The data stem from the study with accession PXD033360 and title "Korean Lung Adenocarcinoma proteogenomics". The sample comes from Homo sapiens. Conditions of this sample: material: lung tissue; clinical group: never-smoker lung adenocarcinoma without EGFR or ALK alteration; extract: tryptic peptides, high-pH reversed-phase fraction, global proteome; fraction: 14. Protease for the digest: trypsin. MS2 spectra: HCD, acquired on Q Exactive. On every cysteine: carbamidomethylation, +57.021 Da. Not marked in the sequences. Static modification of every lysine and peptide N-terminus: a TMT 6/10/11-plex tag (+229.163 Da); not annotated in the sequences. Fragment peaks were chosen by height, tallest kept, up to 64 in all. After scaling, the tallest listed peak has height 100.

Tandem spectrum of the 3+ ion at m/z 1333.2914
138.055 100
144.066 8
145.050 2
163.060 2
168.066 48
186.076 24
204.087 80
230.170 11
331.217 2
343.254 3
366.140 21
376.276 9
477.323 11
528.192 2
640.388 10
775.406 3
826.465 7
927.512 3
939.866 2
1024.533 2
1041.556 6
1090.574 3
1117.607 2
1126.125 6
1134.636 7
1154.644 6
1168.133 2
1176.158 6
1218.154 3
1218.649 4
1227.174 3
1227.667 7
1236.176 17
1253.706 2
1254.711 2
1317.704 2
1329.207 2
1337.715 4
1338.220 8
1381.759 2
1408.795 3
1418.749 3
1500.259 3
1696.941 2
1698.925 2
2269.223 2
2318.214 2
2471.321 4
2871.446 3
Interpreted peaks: y1 +K = 376.276, y2 +T = 477.323, y3 +Y = 640.388, y4 +W = 826.465, y5 +T = 927.512, y6 +N = 1041.556, y7 +L = 1154.644, y8 +V = 1253.706, y9 +Q = 1381.759, y12 +TTL = 1696.941, b1 +L = 343.254, y6-17 = 1024.533, oxonium HexNAc fragment = 138.055, oxonium HexNAc fragment = 144.066, oxonium HexNAc-2H2O = 168.066, oxonium HexNAc-H2O = 186.076, oxonium HexNAc = 204.087, oxonium HexHexNAc = 366.140, oxonium Hex2HexNAc = 528.192, Y0^2+ = 1134.636, Y1^2+ = 1236.176, Y2^2+ = 1337.715, Y3^2+ = 1418.749, Y1 = 2471.321, intact tag = 230.170, y8 isotope = 1254.711, Y2^2+ isotope = 1338.220
Top hit: LNDTTLQVLNTWYTK, glycosylated (about 1728 Da of glycan, composition uncertain), taking the precursor as the M+2 isotope peak
How sure: strong
Neutral mass: 3996.852 Da